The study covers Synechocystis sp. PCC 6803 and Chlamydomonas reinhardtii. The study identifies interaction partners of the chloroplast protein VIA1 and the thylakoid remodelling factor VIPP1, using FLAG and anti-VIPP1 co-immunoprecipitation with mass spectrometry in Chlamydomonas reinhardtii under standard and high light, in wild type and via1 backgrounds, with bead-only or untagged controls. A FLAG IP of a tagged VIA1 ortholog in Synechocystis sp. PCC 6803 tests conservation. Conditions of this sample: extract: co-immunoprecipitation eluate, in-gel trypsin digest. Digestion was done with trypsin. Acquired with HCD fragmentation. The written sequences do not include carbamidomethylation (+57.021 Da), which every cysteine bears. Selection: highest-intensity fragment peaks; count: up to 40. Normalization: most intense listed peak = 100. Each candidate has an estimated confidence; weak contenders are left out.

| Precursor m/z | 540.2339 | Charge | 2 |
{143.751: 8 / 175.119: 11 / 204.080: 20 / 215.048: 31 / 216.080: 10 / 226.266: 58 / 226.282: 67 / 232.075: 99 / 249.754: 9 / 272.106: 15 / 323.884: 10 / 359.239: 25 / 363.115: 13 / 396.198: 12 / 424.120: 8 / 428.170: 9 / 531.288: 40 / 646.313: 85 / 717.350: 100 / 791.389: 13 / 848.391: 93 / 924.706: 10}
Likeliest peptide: ACMAN(deam)GDLAR - 99%
Modifications: deamidation on N5 | Explained intensity: 65% | Bonds covered: 6 of 9 | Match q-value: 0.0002 | Precursor neutral mass: 1078.453 Da | Order not fixed by the main ion series: A1-C2, G6-D7, L8-A9
Assignments: 175.12 -> y1, 359.24 -> y3, 531.29 -> y5, 646.31 -> y6, 717.35 -> y7, 848.39 -> y8, 232.08 -> b2, 363.12 -> b3, 204.08 -> a2